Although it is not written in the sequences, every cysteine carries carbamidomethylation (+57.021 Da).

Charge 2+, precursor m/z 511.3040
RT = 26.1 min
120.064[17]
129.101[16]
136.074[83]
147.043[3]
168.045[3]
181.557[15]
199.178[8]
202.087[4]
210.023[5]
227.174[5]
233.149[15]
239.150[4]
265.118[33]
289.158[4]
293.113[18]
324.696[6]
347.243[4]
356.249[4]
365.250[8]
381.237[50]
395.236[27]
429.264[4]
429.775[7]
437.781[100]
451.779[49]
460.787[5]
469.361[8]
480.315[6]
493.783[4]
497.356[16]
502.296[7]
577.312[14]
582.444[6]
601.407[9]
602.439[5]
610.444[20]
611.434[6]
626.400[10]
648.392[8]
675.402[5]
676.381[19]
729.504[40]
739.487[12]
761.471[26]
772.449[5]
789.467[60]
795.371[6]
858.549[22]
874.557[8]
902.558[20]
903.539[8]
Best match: YEKRVLIT
Estimated probability: 99%
Alternative assignments: none
Error: -3.3 ppm
Bonds covered: 7 of 7
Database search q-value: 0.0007
Protein: Secretoglobin family 1D member 1 (SCGB1D1, O95968)
Location: 71-78
Neutral mass: 1020.593 Da
Interpreted peaks: y1+ (120.064) | immonium Y (136.074) | int(LI) (227.174) | y2+ (233.149) | a2+ (265.118) | b4++ (289.158) | b2+ (293.113) | y6-H2O++ (356.249) | y6++ (365.250) | b6++ (395.236) | y7++ (429.775) | b7++ (451.779) | int(KRVL) (497.356) | precursor-H2O++ (502.296) | b4+ (577.312) | y5+ (601.407) | b5+ (676.381) | y6+ (729.504) | a6+ (761.471) | b6-NH3+ (772.449) | b6+ (789.467) | y7+ (858.549) | a7+ (874.557) | b7+ (902.558)

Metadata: Taxon: Homo sapiens. A protease was not used on the sample before the peptides were measured. The mass spectrometer used was Orbitrap Eclipse, with HCD as the fragmentation method.